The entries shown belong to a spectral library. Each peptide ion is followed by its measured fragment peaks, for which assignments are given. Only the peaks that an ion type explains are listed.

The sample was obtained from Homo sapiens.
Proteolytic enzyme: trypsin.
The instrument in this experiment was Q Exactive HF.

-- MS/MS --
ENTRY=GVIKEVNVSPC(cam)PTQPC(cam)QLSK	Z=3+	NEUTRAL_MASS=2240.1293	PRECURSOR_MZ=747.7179
[101.072,44] immonium Q
[129.102,677] a2
[130.087,233] y1-NH3
[133.043,117] immonium C(cam)
[147.112,415] y1
[157.097,88] b2
[230.096,550] internal-PC(cam)-CO
[234.145,112] y2
[258.090,711] internal-PC(cam)
[309.156,58] y5-H2O++
[327.164,105] internal-PTQ
[345.123,53] internal-SPC(cam)
[370.720,84] b7++
[386.150,97] internal-QPC(cam)
[499.236,78] internal-PC(cam)QL
[529.769,101] y9++
[626.388,105] b6
[658.314,246] y11++
[732.372,999] y6
[740.427,336] b7
[839.496,114] b8
[843.404,94] y7-NH3
[909.508,52] b9-NH3
[926.528,301] b9
[961.462,85] y8
[1040.532,60] y9-H2O
[1041.493,105] y9-NH3
[1058.532,927] y9
[1297.598,62] y11-H2O
[1315.606,276] y11
How sure: confident

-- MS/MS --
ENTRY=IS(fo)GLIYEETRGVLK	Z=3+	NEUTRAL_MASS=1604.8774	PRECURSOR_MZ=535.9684
[129.102,678] y1-H2O
[130.086,291] y1-NH3
[136.075,190] immonium Y
[147.113,202] y1
[229.118,227] b2
[286.139,324] b3
[547.794,251] y9++
[604.347,218] y10++
[746.909,208] y13++
[802.471,256] y7
[931.514,360] y8
[1094.575,999] y9
How sure: fairly confident